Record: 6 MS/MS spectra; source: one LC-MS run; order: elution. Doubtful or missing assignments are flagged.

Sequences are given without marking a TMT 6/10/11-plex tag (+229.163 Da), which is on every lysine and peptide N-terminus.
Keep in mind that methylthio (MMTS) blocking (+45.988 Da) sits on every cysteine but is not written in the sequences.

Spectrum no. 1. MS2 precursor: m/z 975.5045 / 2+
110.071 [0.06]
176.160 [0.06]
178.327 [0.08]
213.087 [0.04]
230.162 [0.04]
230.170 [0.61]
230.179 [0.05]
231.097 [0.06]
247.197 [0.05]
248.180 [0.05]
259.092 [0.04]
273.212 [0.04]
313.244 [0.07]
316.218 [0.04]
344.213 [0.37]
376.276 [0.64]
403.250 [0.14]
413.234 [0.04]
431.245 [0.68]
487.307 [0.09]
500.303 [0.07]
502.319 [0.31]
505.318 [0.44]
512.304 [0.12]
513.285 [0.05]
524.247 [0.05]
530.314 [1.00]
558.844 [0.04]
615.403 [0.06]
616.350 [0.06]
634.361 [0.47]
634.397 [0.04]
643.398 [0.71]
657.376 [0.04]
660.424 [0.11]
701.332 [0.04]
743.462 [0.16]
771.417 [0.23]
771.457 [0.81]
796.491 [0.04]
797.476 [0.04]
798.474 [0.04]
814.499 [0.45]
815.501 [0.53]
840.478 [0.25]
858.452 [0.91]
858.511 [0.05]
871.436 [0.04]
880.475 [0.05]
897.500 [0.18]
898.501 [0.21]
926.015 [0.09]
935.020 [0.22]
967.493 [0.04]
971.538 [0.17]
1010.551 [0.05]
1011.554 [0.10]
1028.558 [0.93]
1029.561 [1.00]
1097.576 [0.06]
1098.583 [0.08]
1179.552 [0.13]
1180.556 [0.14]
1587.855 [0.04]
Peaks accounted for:
* 376.276 = y1
* 505.318 = y2
* 634.361 = y3
* 771.417 = y4
* 858.452 = y5
* 971.538 = y6
* 1028.558 = y7
* 344.213 = b1
* 431.245 = b2
* 530.314 = b3
* 643.398 = b4
* 771.457 = b5
* 487.307 = y2-H2O
* 616.350 = y3-H2O
* 1010.551 = y7-H2O
* 701.332 = y10-NH3++
* 413.234 = b2-H2O
* 512.304 = b3-H2O
* 513.285 = b3-NH3
* 316.218 = a1
* 403.250 = a2
* 502.319 = a3
* 615.403 = a4
* 743.462 = a5
* 231.097 = internal EE-CO
* 259.092 = internal EE
* 110.071 = imm. H
* 230.170 = intact tag
* 1011.554 = y7-H2O isotope
* 1029.561 = y7 isotope
Leading candidate: NSVLQCGISHEEK isolated at M+2 (prob. 0.99)
Modified residues: only the fixed ones
Theoretical neutral mass: 1946.9960 Da
Matched intensity: 75%

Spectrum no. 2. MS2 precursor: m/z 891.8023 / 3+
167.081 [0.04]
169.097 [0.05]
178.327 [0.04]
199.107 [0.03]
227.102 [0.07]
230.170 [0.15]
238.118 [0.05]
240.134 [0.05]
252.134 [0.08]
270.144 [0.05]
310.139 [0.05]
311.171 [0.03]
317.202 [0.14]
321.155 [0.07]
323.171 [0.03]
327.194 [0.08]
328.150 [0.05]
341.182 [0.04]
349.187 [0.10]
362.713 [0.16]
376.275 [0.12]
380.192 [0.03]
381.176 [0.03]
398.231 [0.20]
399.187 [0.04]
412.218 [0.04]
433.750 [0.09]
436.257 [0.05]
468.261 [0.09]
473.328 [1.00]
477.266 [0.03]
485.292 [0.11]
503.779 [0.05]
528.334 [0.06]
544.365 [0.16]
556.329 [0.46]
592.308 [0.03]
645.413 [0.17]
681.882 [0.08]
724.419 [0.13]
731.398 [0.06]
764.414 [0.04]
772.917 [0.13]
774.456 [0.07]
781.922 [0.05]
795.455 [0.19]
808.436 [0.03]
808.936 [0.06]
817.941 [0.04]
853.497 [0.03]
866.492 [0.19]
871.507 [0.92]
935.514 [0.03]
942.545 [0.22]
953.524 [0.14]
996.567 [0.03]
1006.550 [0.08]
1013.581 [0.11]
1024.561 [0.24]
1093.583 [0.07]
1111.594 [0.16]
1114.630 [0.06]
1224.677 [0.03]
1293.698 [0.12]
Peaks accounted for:
* 376.275 = y1
* 473.328 = y2
* 544.365 = y3
* 645.413 = y4
* 774.456 = y5
* 871.507 = y6
* 436.257 = y6++
* 942.545 = y7
* 1013.581 = y8
* 317.202 = b1
* 485.292 = b3
* 556.329 = b4
* 724.419 = b6
* 795.455 = b7
* 866.492 = b8
* 953.524 = b9
* 1024.561 = b10
* 1111.594 = b11
* 1224.677 = b12
* 853.497 = y6-H2O
* 935.514 = b9-H2O
* 1006.550 = b10-H2O
* 1093.583 = b11-H2O
* 1293.698 = b13-H2O
* 528.334 = a4
* 996.567 = a10
* 169.097 = internal PA
* 199.107 = internal PQ(deam)-CO
* 227.102 = internal PQ(deam)
* 240.134 = internal PAA
* 252.134 = internal TAP-H2O
* 270.144 = internal TAP
* 310.139 = internal PQ(deam)T-H2O
* 311.171 = internal AAPA
* 328.150 = internal PQ(deam)T
* 399.187 = internal APQ(deam)T
* 230.170 = intact tag
Leading candidate: SPAAPAAASASLSPAT(ph)AAPQ(deam)TAPK (prob. 0.90)
Modified residues: phosphorylation on T16 and deamidation on Q20
Theoretical neutral mass: 2672.3828 Da
Error: +0.8 ppm
Matched intensity: 76%

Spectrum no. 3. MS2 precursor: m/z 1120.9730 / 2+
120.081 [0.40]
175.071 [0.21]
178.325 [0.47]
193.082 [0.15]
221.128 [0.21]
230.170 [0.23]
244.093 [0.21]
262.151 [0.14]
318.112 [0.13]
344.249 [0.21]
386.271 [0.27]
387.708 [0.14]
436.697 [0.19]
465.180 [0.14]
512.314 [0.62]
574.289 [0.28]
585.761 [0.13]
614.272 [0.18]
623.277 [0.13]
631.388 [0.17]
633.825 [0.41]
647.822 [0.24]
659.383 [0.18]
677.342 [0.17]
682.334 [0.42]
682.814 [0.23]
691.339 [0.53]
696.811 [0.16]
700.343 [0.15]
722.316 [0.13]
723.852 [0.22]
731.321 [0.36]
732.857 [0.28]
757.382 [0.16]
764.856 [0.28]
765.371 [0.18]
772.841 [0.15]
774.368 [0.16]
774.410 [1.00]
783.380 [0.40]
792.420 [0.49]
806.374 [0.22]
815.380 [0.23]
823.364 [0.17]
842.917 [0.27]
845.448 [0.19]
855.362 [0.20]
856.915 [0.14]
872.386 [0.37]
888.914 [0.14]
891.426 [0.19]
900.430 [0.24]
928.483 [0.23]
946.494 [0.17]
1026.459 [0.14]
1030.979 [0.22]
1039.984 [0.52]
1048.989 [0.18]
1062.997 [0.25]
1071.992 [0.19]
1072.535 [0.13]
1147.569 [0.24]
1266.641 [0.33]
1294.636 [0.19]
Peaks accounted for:
* 193.082 = y2
* 386.271 = b1
* 872.386 = b5
* 623.277 = b10++
* 696.811 = b11++
* 175.071 = y2-H2O
* 512.314 = b3-H3PO4
* 659.383 = b4-H3PO4
* 774.410 = b5-H3PO4
* 855.362 = b5-NH3
* 845.448 = b6-H3PO4
* 946.494 = b7-H3PO4
* 1026.459 = b7-H2O
* 585.761 = b9-H2O++
* 1147.569 = b10-H3PO4
* 574.289 = b10-H3PO4++
* 614.272 = b10-H2O++
* 1294.636 = b11-H3PO4
* 647.822 = b11-H3PO4++
* 691.339 = b12-H3PO4++
* 731.321 = b12-H2O++
* 764.856 = b13-H3PO4++
* 815.380 = b14-H3PO4++
* 888.914 = b15-H3PO4++
* 1071.992 = prec-H3PO4++
* 120.081 = imm. F
* 230.170 = intact tag
Leading candidate: RGS(ph)FDATGSGFSM(ox)TFSSSS (prob. 0.99)
Modified residues: phosphorylation on S3 and oxidation on M13
Theoretical neutral mass: 2239.9296 Da
Error: +0.8 ppm
Matched intensity: 46%

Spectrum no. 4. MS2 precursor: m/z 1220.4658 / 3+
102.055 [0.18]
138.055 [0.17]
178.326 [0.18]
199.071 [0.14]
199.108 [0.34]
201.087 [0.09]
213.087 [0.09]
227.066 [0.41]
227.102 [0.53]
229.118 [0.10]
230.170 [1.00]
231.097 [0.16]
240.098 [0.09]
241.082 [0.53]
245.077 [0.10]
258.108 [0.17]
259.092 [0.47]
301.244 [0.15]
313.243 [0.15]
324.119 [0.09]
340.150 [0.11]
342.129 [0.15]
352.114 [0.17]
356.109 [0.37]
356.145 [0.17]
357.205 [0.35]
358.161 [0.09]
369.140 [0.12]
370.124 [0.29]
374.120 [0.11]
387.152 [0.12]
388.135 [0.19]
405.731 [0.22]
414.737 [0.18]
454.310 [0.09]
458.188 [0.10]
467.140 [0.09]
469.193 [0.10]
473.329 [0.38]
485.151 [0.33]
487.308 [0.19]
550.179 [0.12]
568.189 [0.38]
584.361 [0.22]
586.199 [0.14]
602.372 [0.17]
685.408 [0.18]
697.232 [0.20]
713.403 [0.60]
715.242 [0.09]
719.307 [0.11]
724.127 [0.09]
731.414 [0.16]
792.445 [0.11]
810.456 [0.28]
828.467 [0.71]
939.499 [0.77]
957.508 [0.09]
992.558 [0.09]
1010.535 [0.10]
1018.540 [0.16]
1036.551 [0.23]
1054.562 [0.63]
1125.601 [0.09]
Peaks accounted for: no ion series assigned
Leading candidate: not identified

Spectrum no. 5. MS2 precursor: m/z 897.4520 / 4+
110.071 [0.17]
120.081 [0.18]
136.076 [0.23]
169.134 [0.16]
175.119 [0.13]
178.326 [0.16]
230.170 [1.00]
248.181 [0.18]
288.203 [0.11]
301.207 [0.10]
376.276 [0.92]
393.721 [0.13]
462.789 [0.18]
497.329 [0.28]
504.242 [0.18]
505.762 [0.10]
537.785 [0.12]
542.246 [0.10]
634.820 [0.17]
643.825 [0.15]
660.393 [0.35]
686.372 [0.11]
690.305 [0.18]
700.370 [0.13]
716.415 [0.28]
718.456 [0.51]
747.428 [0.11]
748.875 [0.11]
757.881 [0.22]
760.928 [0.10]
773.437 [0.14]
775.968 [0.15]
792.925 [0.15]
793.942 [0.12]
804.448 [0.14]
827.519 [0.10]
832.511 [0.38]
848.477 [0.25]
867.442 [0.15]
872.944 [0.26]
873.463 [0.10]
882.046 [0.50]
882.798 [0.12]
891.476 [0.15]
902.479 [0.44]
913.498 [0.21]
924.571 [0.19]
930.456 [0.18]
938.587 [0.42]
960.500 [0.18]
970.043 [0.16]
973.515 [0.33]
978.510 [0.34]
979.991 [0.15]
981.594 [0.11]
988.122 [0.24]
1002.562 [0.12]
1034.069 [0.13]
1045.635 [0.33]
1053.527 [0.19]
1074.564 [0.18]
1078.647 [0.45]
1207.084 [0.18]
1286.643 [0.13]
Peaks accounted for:
* 376.276 = y1
* 867.442 = y5
* 872.944 = y10++
* 930.456 = y11++
* 979.991 = y12++
* 1053.527 = y13++
* 1207.084 = y16++
* 301.207 = b1
* 497.329 = b3
* 660.393 = b4
* 747.428 = b5
* 804.448 = b6
* 891.476 = b7
* 978.510 = b8
* 873.463 = b7-H2O
* 960.500 = b8-H2O
* 504.242 = internal PVYSG
* 120.081 = imm. F
* 136.076 = imm. Y
* 230.170 = intact tag
Leading candidate: APVYSGSSPVSGYFVDFKEEDSGEW(diox)K (prob. 0.85)
Modified residues: dioxidation on W25
Theoretical neutral mass: 3585.7760 Da
Error: +0.8 ppm
Matched intensity: 38%

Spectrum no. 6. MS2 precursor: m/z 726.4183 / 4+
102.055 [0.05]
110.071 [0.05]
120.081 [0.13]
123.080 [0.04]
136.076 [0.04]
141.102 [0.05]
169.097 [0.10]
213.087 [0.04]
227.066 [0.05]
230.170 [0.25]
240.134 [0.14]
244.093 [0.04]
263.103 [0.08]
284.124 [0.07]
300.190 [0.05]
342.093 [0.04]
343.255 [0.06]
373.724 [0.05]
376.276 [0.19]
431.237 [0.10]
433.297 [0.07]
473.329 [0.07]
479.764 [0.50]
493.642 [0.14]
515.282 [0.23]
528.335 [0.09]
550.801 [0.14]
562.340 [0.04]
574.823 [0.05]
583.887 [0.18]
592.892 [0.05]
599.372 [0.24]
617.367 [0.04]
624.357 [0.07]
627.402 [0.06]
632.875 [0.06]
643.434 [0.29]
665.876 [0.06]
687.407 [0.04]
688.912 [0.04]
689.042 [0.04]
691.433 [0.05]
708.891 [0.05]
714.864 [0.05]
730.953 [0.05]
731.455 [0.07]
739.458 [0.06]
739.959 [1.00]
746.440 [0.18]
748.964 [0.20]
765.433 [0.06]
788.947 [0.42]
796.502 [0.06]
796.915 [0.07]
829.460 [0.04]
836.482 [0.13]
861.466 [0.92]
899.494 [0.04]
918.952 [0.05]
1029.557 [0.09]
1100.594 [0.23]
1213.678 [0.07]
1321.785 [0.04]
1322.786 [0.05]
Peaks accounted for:
* 376.276 = y1
* 643.434 = y4
* 632.875 = y7++
* 788.947 = y11++
* 528.335 = b3
* 599.372 = b4
* 746.440 = b5
* 861.466 = b6
* 1029.557 = b8
* 1100.594 = b9
* 1213.678 = b10
* 583.887 = y7-H3PO4++
* 624.357 = y7-NH3++
* 627.402 = y8-H3PO4++
* 691.433 = y10-H3PO4++
* 739.959 = y11-H3PO4++
* 796.502 = y12-H3PO4++
* 836.482 = y12-H2O++
* 141.102 = internal PA-CO
* 169.097 = internal PA
* 213.087 = internal DP
* 240.134 = internal PAA
* 263.103 = internal FD
* 284.124 = internal DPA
* 120.081 = imm. F
* 230.170 = intact tag
Leading candidate: ANLAFDPAALLPGASPKS(ph)PGLK (prob. 0.95) / ANLAFDPAALLPGAS(ph)PKSPGLK (prob. 0.05)
Modified residues: phosphorylation on S18
Theoretical neutral mass: 2901.6338 Da
Error: +3.6 ppm
Matched intensity: 64%

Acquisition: The sample originates from Mus musculus. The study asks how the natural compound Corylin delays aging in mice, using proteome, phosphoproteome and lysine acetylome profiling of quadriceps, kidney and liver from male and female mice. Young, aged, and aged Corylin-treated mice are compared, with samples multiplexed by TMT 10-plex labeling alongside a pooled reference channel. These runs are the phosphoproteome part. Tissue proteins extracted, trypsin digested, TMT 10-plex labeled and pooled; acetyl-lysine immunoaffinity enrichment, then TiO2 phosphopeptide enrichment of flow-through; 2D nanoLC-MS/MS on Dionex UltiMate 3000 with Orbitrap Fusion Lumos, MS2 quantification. The sample was digested using trypsin. Spectrometer: Orbitrap Fusion Lumos.